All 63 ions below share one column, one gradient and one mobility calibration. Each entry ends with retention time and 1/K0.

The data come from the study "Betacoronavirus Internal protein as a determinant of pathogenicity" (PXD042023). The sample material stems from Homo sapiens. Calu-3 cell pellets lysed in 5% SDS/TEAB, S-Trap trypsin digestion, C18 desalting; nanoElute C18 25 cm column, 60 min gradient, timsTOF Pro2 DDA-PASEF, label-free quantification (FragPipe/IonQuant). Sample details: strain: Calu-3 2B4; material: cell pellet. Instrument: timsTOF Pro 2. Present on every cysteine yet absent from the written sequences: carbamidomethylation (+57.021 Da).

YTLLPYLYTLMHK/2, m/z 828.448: 50.0 min, 1/K0 1.176
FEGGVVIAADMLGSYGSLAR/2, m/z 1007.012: 50.9 min, 1/K0 1.207
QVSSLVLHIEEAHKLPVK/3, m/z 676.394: 33.0 min, 1/K0 0.944
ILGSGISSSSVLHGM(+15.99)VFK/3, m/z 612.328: 37.5 min, 1/K0 0.907
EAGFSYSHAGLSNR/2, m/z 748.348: 21.0 min, 1/K0 1.004
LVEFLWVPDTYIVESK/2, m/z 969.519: 53.3 min, 1/K0 1.184
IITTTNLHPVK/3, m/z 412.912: 20.5 min, 1/K0 0.758
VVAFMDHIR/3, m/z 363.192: 27.8 min, 1/K0 0.715
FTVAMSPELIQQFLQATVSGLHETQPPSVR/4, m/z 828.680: 57.4 min, 1/K0 1.050
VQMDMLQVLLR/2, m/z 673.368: 50.6 min, 1/K0 0.986
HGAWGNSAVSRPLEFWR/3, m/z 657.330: 36.7 min, 1/K0 0.926
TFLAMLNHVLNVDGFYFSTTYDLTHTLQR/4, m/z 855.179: 56.8 min, 1/K0 1.034
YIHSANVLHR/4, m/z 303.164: 13.0 min, 1/K0 0.671
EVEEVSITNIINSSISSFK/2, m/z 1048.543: 53.0 min, 1/K0 1.224
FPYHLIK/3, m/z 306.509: 26.2 min, 1/K0 0.698
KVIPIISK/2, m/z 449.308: 20.4 min, 1/K0 0.810
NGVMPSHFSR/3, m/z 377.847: 16.4 min, 1/K0 0.759
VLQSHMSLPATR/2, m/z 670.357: 22.4 min, 1/K0 0.968
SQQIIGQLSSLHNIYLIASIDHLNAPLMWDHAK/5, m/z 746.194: 51.6 min, 1/K0 0.981
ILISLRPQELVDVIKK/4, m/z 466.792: 43.6 min, 1/K0 0.785
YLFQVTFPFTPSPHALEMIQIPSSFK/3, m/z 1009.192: 55.4 min, 1/K0 1.067
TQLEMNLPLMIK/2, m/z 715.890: 47.1 min, 1/K0 1.013
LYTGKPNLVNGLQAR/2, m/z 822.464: 28.2 min, 1/K0 1.068
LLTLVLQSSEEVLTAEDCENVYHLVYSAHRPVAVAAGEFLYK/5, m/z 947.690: 52.5 min, 1/K0 1.085
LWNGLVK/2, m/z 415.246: 30.6 min, 1/K0 0.784
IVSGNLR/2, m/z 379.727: 12.3 min, 1/K0 0.751
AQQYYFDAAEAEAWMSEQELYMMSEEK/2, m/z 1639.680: 54.1 min, 1/K0 1.487
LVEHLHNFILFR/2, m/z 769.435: 38.0 min, 1/K0 1.086
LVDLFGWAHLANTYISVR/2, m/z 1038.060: 53.0 min, 1/K0 1.278
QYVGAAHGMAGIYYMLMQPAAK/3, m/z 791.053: 46.2 min, 1/K0 1.093
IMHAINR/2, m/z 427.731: 9.6 min, 1/K0 0.787
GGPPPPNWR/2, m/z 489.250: 18.5 min, 1/K0 0.818
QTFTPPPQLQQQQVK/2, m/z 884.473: 30.4 min, 1/K0 1.098
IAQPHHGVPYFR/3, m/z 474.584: 19.0 min, 1/K0 0.831
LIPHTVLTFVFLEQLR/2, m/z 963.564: 52.1 min, 1/K0 1.212
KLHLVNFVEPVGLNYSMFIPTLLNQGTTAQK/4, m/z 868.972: 52.7 min, 1/K0 1.107
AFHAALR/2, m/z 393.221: 11.7 min, 1/K0 0.769
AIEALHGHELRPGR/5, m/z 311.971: 15.3 min, 1/K0 0.693
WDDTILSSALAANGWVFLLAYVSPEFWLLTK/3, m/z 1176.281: 58.6 min, 1/K0 1.180
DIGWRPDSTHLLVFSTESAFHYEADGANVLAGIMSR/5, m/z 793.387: 53.8 min, 1/K0 1.037
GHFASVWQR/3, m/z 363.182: 20.1 min, 1/K0 0.702
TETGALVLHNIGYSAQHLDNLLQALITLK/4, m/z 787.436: 56.5 min, 1/K0 1.027
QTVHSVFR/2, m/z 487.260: 12.5 min, 1/K0 0.836
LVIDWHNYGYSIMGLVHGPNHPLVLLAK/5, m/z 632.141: 50.3 min, 1/K0 0.954
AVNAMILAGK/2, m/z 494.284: 28.8 min, 1/K0 0.864
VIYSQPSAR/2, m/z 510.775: 15.3 min, 1/K0 0.839
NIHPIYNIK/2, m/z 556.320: 21.7 min, 1/K0 0.896
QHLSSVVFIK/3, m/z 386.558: 26.9 min, 1/K0 0.800
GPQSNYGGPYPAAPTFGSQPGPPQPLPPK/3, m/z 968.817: 40.0 min, 1/K0 1.157
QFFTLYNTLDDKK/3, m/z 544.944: 38.9 min, 1/K0 0.863
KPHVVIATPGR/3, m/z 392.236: 13.0 min, 1/K0 0.749
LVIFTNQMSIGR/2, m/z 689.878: 41.4 min, 1/K0 1.001
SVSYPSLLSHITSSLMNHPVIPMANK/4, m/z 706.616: 50.5 min, 1/K0 0.983
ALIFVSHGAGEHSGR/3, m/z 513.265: 17.6 min, 1/K0 0.832
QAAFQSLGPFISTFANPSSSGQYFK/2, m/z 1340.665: 52.3 min, 1/K0 1.361
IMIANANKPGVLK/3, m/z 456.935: 24.3 min, 1/K0 0.807
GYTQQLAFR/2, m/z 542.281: 26.9 min, 1/K0 0.865
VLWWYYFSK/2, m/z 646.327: 49.9 min, 1/K0 0.953
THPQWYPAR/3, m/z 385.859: 17.1 min, 1/K0 0.738
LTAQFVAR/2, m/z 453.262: 22.8 min, 1/K0 0.808
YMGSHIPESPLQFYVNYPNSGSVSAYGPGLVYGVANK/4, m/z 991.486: 49.8 min, 1/K0 1.157
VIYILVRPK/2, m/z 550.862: 30.2 min, 1/K0 0.932
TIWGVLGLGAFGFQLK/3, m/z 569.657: 56.5 min, 1/K0 0.916